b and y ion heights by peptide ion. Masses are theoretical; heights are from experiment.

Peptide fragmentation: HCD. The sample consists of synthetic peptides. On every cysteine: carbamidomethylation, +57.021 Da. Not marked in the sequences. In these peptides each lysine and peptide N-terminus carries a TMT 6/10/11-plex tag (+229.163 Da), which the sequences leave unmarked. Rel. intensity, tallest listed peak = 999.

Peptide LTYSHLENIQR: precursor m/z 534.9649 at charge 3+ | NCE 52
175.119	517 "y1"
303.178	103 "y2"
343.254	896 "b1"
416.262	34 "y3"
444.302	999 "b2"
530.305	138 "y4"
607.365	379 "b3"
659.347	138 "y5"
694.397	310 "b4"
772.431	103 "y6"

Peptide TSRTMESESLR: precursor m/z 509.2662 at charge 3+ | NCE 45
175.119	999 "y1"
287.679	120 "b3++"
288.203	90 "y2"
338.203	40 "b4++"
375.235	310 "y3"
418.250	110 "b2"
504.278	80 "y4"
511.761	90 "b7++"
554.774	30 "y9++"
576.282	210 "b8++"
591.310	350 "y5"
619.798	90 "b9++"
676.340	40 "b10++"
720.352	220 "y6"
851.393	130 "y7"
952.440	100 "y8"

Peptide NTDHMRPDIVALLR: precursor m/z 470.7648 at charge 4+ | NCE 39
175.119	240 "y1"
288.203	130 "y2"
328.834	20 "b6+++"
344.213	60 "b1"
349.177	70 "b4++"
399.527	559 "b8+++"
401.287	190 "y3"
440.924	20 "y11+++"
445.261	70 "b2"
472.324	559 "y4"
492.748	50 "b6++"
526.832	20 "y9++"
560.288	330 "b3"
571.393	120 "y5"
592.353	80 "y10++"
598.788	999 "b8++"
655.330	100 "b9++"
660.882	40 "y11++"
684.477	50 "y6"
697.347	20 "b4"
704.864	30 "b10++"
740.382	20 "b11++"
896.556	30 "y8"

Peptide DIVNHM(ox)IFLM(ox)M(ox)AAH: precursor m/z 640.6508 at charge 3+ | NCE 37
156.077	999 "y1"
227.114	190 "y2"
298.151	70 "y3"
345.197	130 "b1"
404.729	669 "b5++"
445.186	40 "y4"
458.281	180 "b2"
478.247	460 "b6++"
534.789	230 "b7++"
557.350	240 "b3"
592.222	10 "y5"
608.323	160 "b8++"
664.865	100 "b9++"
671.393	869 "b4"
705.306	30 "y6"
738.383	60 "b10++"
788.378	80 "y13++"
808.451	100 "b5"
852.374	30 "y7"
955.487	10 "b6"
965.458	10 "y8"
1068.571	10 "b7"

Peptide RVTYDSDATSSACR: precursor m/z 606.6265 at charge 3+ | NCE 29
175.119	40 "y1"
432.742	999 "b5++"
476.258	40 "b6++"
493.219	70 "y4"
533.772	879 "b7++"
569.291	170 "b8++"
580.251	170 "y5"
619.814	180 "b9++"
663.330	80 "b10++"
681.298	200 "y6"
706.846	70 "b11++"
742.365	100 "b12++"
752.336	330 "y7"
822.380	80 "b13++"
867.362	70 "y8"
954.395	420 "y9"

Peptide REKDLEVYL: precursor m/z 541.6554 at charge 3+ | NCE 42
132.102	135 "y1"
193.639	21 "b1++"
258.161	10 "b2++"
295.165	187 "y2"
386.271	42 "b1"
436.790	31 "b3++"
494.303	645 "b4++"
515.314	31 "b2"
550.845	135 "b5++"
615.366	999 "b6++"
664.901	94 "b7++"
987.599	10 "b4"
1229.725	31 "b6"

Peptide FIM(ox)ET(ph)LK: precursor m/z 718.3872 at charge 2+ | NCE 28
376.276	739 "y1"
377.239	599 "b1"
489.360	999 "y2"
490.323	290 "b2"
766.401	130 "b4"
946.452	70 "y5"
1059.536	50 "y6"

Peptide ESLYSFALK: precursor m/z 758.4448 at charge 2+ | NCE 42
359.213	809 "b1"
376.276	999 "y1"
446.245	969 "b2"
489.360	430 "y2"
559.329	679 "b3"
560.397	320 "y3"
707.465	160 "y4"
722.392	400 "b4"
794.497	250 "y5"
809.424	410 "b5"
956.493	200 "b6"
957.561	160 "y6"
1027.530	240 "b7"
1070.645	30 "y7"
1140.614	70 "b8"
1157.677	60 "y8"

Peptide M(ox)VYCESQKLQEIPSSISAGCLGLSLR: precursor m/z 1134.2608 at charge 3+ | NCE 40
175.119	280 "y1"
288.203	50 "y2"
375.235	80 "y3"
377.206	170 "b1"
476.274	60 "b2"
488.319	30 "y4"
545.341	130 "y5"
617.335	20 "y12++"
639.337	40 "b3"
658.425	90 "y6"
709.377	20 "y14++"
750.883	60 "b8++"
799.368	10 "b4"
807.425	40 "b9++"
818.455	50 "y7"
871.455	40 "b10++"
875.477	150 "y8"
928.411	40 "b5"
935.976	120 "b11++"
946.514	230 "y9"
992.518	50 "b12++"
1033.546	320 "y10"
1129.641	30 "y19++"
1146.630	100 "y11"
1193.670	10 "y20++"
1233.662	130 "y12"
1237.186	20 "y21++"
1301.707	20 "y22++"
1320.694	140 "y13"
1381.723	20 "y23++"
1417.747	999 "y14"
1512.788	20 "y25++"
1513.774	20 "b23++"
1530.831	130 "y15"
1659.873	70 "y16"
1787.932	40 "y17"
1901.016	30 "y18"

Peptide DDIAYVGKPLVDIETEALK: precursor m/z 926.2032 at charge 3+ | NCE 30
345.197	629 "b1"
376.276	779 "y1"
460.224	370 "b2"
489.360	240 "y2"
560.397	220 "y3"
573.308	130 "b3"
644.345	160 "b4"
660.882	879 "b8++"
765.950	290 "b10++"
790.487	240 "y5"
807.409	150 "b5"
815.484	270 "b11++"
872.998	999 "b12++"
919.530	280 "y6"
929.540	120 "b13++"
936.066	190 "y13++"
985.601	160 "y14++"
994.061	190 "b14++"
1032.614	340 "y7"
1102.651	160 "y16++"
1144.625	150 "b17++"
1147.641	210 "y8"
1159.193	180 "y17++"
1216.706	120 "y18++"
1456.846	260 "y11"